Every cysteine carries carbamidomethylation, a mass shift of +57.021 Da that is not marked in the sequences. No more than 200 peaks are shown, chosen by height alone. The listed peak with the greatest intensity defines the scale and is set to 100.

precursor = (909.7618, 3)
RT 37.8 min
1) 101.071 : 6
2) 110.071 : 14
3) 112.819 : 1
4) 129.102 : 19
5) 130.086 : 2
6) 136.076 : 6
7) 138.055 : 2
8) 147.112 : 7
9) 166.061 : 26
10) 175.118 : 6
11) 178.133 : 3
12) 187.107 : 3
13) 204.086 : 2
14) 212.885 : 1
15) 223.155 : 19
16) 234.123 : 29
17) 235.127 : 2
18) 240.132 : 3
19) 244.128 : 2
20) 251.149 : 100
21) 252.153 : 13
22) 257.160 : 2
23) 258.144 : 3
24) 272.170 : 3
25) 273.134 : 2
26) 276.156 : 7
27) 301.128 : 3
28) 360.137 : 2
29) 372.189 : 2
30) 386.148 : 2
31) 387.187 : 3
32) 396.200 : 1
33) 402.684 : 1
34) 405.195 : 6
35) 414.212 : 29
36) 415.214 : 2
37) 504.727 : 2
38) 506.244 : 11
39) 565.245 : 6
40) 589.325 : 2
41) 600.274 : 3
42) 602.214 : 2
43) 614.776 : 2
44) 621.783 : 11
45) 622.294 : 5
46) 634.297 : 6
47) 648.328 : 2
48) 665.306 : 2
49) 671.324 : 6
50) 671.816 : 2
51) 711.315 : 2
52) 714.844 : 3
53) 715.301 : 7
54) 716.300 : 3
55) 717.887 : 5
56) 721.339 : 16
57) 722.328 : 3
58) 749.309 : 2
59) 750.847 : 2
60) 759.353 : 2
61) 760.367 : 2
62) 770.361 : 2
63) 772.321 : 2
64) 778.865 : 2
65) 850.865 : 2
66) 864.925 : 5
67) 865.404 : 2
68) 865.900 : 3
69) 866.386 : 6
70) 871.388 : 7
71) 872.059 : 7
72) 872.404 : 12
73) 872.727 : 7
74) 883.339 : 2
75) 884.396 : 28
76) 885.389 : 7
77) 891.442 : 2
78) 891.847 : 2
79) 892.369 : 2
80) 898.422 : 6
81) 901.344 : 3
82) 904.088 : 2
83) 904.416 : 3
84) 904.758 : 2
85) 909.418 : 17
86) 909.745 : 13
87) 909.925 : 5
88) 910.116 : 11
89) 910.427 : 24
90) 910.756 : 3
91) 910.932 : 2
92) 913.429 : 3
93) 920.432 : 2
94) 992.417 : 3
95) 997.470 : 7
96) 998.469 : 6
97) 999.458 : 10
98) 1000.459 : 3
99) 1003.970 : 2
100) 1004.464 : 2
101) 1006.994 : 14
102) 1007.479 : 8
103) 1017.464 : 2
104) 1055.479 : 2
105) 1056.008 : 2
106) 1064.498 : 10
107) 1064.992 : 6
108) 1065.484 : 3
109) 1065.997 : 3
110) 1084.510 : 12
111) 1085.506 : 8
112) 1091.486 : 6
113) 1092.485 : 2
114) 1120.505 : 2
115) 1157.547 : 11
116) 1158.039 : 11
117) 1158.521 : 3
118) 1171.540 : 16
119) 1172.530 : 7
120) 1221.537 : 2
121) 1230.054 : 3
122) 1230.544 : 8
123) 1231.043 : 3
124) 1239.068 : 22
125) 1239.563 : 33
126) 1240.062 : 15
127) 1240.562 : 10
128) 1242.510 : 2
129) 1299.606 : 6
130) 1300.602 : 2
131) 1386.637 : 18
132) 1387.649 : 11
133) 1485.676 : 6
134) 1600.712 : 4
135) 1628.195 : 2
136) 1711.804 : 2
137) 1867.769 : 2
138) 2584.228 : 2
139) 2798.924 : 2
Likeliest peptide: LHYGEN(+0.98)GVQKDVSQSSIYSQTEEK (confidence 0.99)
Modifications: deamidation on N6
Formula: C116H179N31O45
Precursor error: -1.3 ppm
Share of listed intensity explained: 69%
Protein match: Semenogelin-1 (SEMG1, P04279)
Position in protein: 298-321
Protein's organism: Homo sapiens
Neutral mass: 2726.264 Da
Order not fixed by the main ion series: G4-E5
Peak assignments:
y1 147.112
y2 276.156
y3 405.195
y4 506.244
y5 634.297
y6 721.339
y7 884.396
y8 997.470
y9 1084.510
y10 1171.540
y11 1299.606
y12 1386.637
y13 1485.676
y14 1600.712
y15++ 864.925
y18++ 1006.994
y19++ 1064.498
y21++ 1157.547
y22++ 1239.068
y23+++ 872.059
b2 251.149
b3 414.212
b5 600.274
b6 715.301
b7 772.321
b8 871.388
b9 999.458
b11++ 621.783
b12++ 671.324
b13++ 714.844
b14++ 778.865
b16++ 865.900
b18++ 1003.970
y1-H2O 129.102
y1-NH3 130.086
y2-H2O 258.144
y3-H2O 387.187
y7-H2O 866.386
y15-NH3 1711.804
y16-NH3++ 920.432
y19-H2O++ 1055.479
y19-NH3++ 1056.008
y20-NH3++ 1120.505
y22-H2O++ 1230.054
y22-NH3++ 1230.544
b3-H2O 396.200
b14-NH3++ 770.361
b17-H2O++ 913.429
a2 223.155
parent-NH3+++ 904.088
internal-VS 187.107
internal-KD 244.128
internal-QK 257.160
internal-HY-CO 273.134
internal-HY 301.128
internal-TEE 360.137
internal-QKD 372.189
immonium Q 101.071
immonium H 110.071
immonium Y 136.076
b2 isotope 252.153
b3 isotope 415.214
b6 isotope 716.300
parent-NH3+++ isotope 904.416
parent-NH3+++ 2nd isotope 904.758
y8 isotope 998.469
b9 isotope 1000.459
b18++ isotope 1004.464
y19++ isotope 1064.992
y9 isotope 1085.506
y21++ isotope 1158.039
y22-NH3++ isotope 1231.043
y22++ isotope 1239.563
y22++ 2nd isotope 1240.062
y22++ 3rd isotope 1240.562
y11 isotope 1300.602
y12 isotope 1387.649

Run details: The sample under study is from Homo sapiens. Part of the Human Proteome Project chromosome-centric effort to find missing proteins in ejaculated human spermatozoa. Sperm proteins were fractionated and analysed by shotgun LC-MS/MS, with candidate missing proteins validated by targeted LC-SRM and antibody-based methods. Cleaved with trypsin. Fragmentation used: HCD.